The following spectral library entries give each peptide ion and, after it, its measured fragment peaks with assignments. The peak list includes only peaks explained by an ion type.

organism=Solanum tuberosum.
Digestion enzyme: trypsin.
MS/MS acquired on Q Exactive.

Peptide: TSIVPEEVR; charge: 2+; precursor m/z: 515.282
    629.325 = 1.000 <y5>
    284.161 = 0.452 <b3-H2O>
    728.393 = 0.283 <y6>
    189.088 = 0.238 <b2>
    175.117 = 0.201 <y1>
    274.188 = 0.198 <y2>
    302.170 = 0.158 <b3>
    841.479 = 0.148 <y7>
    161.093 = 0.137 <a2>
    197.129 = 0.125 <int VP>
    403.231 = 0.081 <y3>
    315.170 = 0.058 <y5^2+>
    612.299 = 0.056 <y5-NH3>
    310.213 = 0.045 <int IVP>
    532.270 = 0.044 <y4>
    455.214 = 0.038 <int VPEE>
Chance of being right: 0.99